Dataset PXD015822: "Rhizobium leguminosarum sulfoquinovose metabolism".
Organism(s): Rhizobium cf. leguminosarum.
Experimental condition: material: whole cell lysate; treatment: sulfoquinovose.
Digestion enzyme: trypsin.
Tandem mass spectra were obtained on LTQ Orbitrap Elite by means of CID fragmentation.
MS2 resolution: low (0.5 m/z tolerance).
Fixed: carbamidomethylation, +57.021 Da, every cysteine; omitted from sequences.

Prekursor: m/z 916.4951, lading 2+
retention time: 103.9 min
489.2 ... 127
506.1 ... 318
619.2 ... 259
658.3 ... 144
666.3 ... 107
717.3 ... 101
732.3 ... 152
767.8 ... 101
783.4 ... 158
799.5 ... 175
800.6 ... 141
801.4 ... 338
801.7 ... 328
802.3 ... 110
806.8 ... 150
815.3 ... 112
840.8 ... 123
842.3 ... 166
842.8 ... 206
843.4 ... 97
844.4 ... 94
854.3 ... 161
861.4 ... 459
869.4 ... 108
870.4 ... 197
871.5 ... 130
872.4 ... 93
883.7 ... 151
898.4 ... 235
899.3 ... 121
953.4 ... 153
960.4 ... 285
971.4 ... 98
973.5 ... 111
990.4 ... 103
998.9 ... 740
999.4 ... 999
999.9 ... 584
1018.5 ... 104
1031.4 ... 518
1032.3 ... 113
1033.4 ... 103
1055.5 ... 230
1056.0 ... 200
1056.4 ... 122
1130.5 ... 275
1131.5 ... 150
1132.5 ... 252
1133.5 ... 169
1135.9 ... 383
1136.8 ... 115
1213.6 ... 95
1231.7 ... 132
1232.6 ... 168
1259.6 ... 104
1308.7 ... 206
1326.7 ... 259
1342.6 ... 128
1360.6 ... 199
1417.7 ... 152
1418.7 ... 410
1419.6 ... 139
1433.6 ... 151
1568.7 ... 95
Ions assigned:
1031.4	y9
861.4	y7
801.4	b8
506.1	y4
960.4	y8
1130.5	y10
619.2	y5
1326.7	b13
1308.7	b13-H2O
1360.6	y12
854.3	b9-H2O
783.4	b8-H2O
953.4	b10-H2O
732.3	y6
1131.5	y10 isotope
489.2	y4-NH3
1032.3	y9 isotope
1259.6	y11
971.4	b10
1213.6	b12
Matches:
* LTVSATEVAVEIINMNK - almost certain, 99%
Mods: none
Calculated mass: 1830.9761 Da
Explained intensity: 34%
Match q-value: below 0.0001
Measured neutral mass: 1830.976 Da
Order not fixed by the main ion series: L1-A5, N14-K17